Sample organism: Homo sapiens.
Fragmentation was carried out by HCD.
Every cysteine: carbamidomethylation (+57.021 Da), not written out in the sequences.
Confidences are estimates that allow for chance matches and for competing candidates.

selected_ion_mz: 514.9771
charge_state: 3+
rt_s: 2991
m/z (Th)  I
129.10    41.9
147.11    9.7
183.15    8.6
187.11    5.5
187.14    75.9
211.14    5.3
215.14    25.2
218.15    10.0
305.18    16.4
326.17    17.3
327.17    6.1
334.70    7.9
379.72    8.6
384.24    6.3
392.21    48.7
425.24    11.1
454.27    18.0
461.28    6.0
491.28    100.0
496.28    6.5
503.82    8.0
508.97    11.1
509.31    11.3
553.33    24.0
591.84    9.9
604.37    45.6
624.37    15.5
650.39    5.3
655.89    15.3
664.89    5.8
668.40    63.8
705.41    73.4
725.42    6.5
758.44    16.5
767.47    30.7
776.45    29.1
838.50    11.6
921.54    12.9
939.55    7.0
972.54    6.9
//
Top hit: TIKPLDVATIVSSAK (prob. 99%)
Precursor error: +4.3 ppm; From protein: Transketolase-like protein 1 (TKTL1, P51854); Taxon: Homo sapiens; Precursor neutral mass: 1541.909 Da; Stretches of unproven order: T1-I2, K3-D6
What each peak is:
y1 147.11
y2 218.15
y3 305.18
y4 392.21
y5 491.28
y6 604.37
y7 705.41
y8 776.45
y13(2+) 664.89
b2 215.14
b6 668.40
b6(2+) 334.70
b7 767.47
b7(2+) 384.24
b8 838.50
b9 939.55
y1-H2O 129.10
y8-H2O 758.44
y8-H2O(2+) 379.72
y10-H2O 972.54
y12-H2O(2+) 591.84
y13-H2O(2+) 655.89
b6-H2O 650.39
b9-H2O 921.54
b9-H2O(2+) 461.28
a2 187.14
p-H2O(3+) 508.97
int(PL-CO) 183.15
int(VS) 187.11
int(PL) 211.14
int(PLD) 326.17
int(PLDV) 425.24
int(KPLD) 454.27
int(PLDVA) 496.28
p-H2O(3+) 13C 509.31